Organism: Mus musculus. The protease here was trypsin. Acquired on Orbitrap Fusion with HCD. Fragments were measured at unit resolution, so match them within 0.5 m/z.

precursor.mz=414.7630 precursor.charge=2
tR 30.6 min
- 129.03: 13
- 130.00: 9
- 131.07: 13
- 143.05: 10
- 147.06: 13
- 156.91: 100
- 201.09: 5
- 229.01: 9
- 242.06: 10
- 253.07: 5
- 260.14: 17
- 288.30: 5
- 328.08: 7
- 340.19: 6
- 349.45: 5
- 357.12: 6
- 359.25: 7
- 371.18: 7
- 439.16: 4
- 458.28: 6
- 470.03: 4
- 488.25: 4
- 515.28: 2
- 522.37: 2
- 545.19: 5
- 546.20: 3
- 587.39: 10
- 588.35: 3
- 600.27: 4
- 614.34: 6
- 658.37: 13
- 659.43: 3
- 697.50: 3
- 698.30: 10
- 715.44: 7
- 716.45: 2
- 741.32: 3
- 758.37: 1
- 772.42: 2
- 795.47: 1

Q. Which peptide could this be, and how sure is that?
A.
  LQEVVLK, near certain, 99%

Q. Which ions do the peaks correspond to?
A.
129.03	y1-18
147.06	y1
242.06	b2
260.14	y2
359.25	y3
371.18	b3
458.28	y4
587.39	y5
588.35	y5 13C
697.50	y6-18
698.30	y6-17
715.44	y6
716.45	y6 13C

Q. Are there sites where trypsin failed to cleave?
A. Count: 0.

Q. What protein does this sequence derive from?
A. Apoptosis-inducing factor 3 (Aifm3, Q3TY86), residues 407 to 413.

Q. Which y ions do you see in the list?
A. y1, y2, y3, y4, y5 and y6.

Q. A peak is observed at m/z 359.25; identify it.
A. The annotation at m/z 359.25 is y3, which stands for the last 3 residues (VLK), charge 1+.